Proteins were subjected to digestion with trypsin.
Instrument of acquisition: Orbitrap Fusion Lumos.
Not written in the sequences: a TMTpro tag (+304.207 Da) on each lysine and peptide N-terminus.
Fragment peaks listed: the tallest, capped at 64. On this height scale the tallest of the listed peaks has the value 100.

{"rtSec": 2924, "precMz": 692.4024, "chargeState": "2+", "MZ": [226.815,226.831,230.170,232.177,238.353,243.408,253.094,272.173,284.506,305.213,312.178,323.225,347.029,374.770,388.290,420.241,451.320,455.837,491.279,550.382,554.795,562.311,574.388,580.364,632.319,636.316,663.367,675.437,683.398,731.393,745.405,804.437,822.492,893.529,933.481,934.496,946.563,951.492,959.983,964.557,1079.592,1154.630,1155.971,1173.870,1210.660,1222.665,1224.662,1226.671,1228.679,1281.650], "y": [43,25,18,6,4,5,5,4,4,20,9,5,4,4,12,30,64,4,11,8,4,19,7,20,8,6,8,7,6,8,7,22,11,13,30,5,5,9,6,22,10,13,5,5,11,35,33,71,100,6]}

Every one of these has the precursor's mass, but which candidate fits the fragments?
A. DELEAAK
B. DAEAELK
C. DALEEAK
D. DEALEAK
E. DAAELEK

E: DAAELEK. b and y ions matched to peaks: 4 for A, 6 for B, 6 for C, 4 for D and 10 for E.

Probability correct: 99%
What each peak is: 305.21 is cleaved tag | 420.24 is b1 | 451.32 is y1 | 491.28 is b2 | 562.31 is b3 | 580.36 is y2 | 675.44 is y3-18 | 683.40 is precursor-18(2+) | 804.44 is b5 | 822.49 is y4 | 893.53 is y5 | 933.48 is b6 | 946.56 is y6-18 | 964.56 is y6